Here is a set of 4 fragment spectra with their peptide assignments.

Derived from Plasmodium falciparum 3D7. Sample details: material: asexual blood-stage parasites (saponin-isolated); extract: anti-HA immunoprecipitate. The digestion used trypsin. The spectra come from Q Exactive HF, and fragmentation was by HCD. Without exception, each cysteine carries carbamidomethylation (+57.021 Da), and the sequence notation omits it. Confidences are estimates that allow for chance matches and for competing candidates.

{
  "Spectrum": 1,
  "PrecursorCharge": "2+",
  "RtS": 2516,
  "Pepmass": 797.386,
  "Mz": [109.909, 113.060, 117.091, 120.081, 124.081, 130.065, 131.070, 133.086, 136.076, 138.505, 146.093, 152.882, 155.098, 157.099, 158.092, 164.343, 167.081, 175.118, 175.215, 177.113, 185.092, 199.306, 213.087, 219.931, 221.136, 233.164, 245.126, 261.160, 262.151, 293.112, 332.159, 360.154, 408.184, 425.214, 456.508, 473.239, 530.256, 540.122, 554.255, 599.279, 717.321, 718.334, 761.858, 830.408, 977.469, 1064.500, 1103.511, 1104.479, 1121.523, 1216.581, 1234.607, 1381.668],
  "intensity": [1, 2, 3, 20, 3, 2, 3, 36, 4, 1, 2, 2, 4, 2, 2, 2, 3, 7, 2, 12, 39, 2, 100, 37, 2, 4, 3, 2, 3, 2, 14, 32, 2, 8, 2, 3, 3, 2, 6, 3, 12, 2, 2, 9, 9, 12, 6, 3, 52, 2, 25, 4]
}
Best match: [+26.0157]-DAFLGSFLYEYSR (prob. 0.85)
Monoisotopic mass: 1592.7511 Da | Protein: Albumin (ALB, P02769) | Position in protein: 347-359 | Observed mass: 1592.757 Da | Residues whose order the peaks leave open: D1-A2
Matched peaks: 175.118 y1+, 262.151 y2+, 425.214 y3+, 554.255 y4+, 717.321 y5+, 830.408 y6+, 977.469 y7+, 1064.500 y8+, 1121.523 y9+, 1234.607 y10+, 1381.668 y11+, 213.087 b2+, 360.154 b3+, 473.239 b4+, 530.256 b5+, 158.092 y1-NH3+, 245.126 y2-NH3+, 408.184 y3-NH3+, 1103.511 y9-H2O+, 599.279 b6-H2O+, 185.092 a2+, 332.159 a3+, 233.164 int(FL-CO), 261.160 int(FL), 293.112 int(YE), 120.081 immonium F, 136.076 immonium Y

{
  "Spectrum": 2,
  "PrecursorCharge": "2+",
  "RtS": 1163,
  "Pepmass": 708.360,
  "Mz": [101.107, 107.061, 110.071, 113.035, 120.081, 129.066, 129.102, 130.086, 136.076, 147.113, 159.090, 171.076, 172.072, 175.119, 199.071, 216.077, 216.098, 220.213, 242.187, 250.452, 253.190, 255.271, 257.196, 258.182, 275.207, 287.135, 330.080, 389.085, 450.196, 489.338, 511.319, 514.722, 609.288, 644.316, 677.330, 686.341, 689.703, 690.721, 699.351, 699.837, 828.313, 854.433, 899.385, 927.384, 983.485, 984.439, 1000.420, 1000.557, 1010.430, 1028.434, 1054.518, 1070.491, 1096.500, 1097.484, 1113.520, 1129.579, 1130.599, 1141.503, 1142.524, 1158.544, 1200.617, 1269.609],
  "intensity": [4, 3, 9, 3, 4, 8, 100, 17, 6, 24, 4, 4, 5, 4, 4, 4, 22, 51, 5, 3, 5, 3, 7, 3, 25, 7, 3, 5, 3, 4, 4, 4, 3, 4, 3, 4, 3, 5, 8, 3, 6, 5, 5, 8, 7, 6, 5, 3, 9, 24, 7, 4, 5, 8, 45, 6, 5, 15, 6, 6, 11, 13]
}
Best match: TNAENEFVTIKK, carrying a sodium ion in place of a proton (+21.982 Da) at an undetermined site (prob. 0.90)
Protein: Keratin, type II cytoskeletal 1 (KRT1, P04264) | Position in protein: 278-289 | Observed mass: 1414.705 Da
Matched peaks: 147.113 y1+, 275.207 y2+, 489.338 y4+, 1129.579 y9+, 1200.617 y10+, 216.098 b2+, 287.135 b3+, 828.313 b7+, 927.384 b8+, 1028.434 b9+, 1141.503 b10+, 1269.609 b11+, 129.102 y1-H2O+, 130.086 y1-NH3+, 257.196 y2-H2O+, 258.182 y2-NH3+, 199.071 b2-NH3+, 1010.430 b9-H2O+, 899.385 a8+, 1113.520 a10+, 699.351 p-H2O++, 699.837 p-NH3++, 101.107 immonium K, 120.081 immonium F

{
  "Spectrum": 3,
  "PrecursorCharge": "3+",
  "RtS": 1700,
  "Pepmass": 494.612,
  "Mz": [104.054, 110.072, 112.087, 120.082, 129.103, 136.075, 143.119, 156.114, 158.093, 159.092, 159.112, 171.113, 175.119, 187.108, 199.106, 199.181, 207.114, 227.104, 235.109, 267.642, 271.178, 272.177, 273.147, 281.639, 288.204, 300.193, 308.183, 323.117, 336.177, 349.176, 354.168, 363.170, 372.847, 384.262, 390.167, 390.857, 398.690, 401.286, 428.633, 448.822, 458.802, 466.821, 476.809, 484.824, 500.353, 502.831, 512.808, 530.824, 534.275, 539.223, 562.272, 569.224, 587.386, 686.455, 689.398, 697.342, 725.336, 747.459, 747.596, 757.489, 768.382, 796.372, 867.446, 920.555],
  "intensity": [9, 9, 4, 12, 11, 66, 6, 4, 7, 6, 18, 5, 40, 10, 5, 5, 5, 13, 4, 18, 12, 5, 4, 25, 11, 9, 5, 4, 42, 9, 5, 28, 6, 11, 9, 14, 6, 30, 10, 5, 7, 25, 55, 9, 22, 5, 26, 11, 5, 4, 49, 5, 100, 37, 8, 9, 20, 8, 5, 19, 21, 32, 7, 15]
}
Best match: [+42.0106]-RHPEYAVSVLLR (prob. 0.90)
Monoisotopic mass: 1480.8150 Da | Protein: Albumin (ALB, P02769) | Position in protein: 360-371 | Observed mass: 1480.814 Da | Residues whose order the peaks leave open: R1-H2, P3-E4
Matched peaks: 175.119 y1+, 288.204 y2+, 401.286 y3+, 500.353 y4+, 587.386 y5+, 686.455 y6+, 757.489 y7+, 920.555 y8+, 336.177 b2+, 562.272 b4+, 281.639 b4++, 725.336 b5+, 363.170 b5++, 796.372 b6+, 398.690 b6++, 158.093 y1-NH3+, 271.178 y2-NH3+, 384.262 y3-NH3+, 354.168 b5-H2O++, 308.183 a2+, 534.275 a4+, 697.342 a5+, 768.382 a6+, 143.119 int(AV-CO), 159.112 int(VS-CO), 171.113 int(AV), 187.108 int(VS), 199.106 int(PE-CO), 207.114 int(YA-CO), 227.104 int(PE), 235.109 int(YA), 300.193 int(SVL), 390.167 int(PEY), 110.072 immonium H, 112.087 immonium R-NH3, 136.075 immonium Y

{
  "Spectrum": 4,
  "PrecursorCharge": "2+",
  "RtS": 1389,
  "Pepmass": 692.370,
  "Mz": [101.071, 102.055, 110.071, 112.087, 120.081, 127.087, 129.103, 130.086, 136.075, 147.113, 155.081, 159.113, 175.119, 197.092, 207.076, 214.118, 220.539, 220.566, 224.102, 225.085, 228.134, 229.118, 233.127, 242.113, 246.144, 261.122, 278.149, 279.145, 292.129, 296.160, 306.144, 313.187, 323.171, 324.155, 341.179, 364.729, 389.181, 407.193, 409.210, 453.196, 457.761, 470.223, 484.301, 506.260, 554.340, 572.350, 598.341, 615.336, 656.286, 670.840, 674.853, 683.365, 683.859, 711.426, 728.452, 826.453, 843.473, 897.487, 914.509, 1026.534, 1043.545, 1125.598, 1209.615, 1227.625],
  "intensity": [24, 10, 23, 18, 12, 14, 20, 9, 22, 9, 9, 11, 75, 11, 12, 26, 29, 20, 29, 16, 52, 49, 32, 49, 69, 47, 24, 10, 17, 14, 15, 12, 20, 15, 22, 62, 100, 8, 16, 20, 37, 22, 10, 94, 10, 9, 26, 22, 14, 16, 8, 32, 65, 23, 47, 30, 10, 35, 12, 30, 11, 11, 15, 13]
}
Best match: [+26.0157]-QSVEADINGLRR (prob. 0.90)
Monoisotopic mass: 1382.7266 Da | Protein: Keratin, type I cytoskeletal 10 (KRT10, P13645) | Position in protein: 246-257 | Observed mass: 1382.725 Da | Residues whose order the peaks leave open: I7-R11
Matched peaks: 175.119 y1+, 728.452 y6+, 364.729 y6++, 843.473 y7+, 914.509 y8+, 457.761 y8++, 1043.545 y9+, 615.336 y11++, 155.081 b1+, 242.113 b2+, 341.179 b3+, 470.223 b4+, 656.286 b6+, 1209.615 b11+, 484.301 y4-NH3+, 598.341 y5-NH3+, 711.426 y6-NH3+, 826.453 y7-NH3+, 897.487 y8-NH3+, 1026.534 y9-NH3+, 1125.598 y10-NH3+, 224.102 b2-H2O+, 225.085 b2-NH3+, 323.171 b3-H2O+, 324.155 b3-NH3+, 453.196 b4-NH3+, 127.087 a1+, 214.118 a2+, 313.187 a3+, 683.365 p-H2O++, 683.859 p-NH3++, 228.134 int(IN), 229.118 int(VE), 101.071 immonium Q, 102.055 immonium E, 112.087 immonium R-NH3